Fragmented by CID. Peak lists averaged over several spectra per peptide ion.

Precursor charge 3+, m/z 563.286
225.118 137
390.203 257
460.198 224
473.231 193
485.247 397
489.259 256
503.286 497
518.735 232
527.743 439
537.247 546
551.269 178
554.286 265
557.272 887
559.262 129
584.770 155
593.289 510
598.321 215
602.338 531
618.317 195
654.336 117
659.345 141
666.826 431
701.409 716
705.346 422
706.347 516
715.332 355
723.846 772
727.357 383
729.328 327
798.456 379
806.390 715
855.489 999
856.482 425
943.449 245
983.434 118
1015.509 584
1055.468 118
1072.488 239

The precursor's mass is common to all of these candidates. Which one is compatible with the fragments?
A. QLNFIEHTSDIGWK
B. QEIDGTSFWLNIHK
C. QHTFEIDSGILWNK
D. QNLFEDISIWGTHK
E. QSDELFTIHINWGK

A fits best. How many b and y ions match? 9 for A, 1 for B, 0 for C, 2 for D and 1 for E.

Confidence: 99%
Peaks accounted for: b2-17 (225.12) | y3 (390.20) | b4-18 (485.25) | y4 (503.29) | y9-18^2 (527.74) | prec-18^3 (557.27) | b10-17^2 (584.77) | b5-18 (598.32) | y5 (618.32) | y11^2 (666.83) | y6 (705.35) | y12-17^2 (715.33) | y12^2 (723.85) | b6-18 (727.36) | y7 (806.39) | y8 (943.45) | y9-17 (1055.47) | y9 (1072.49)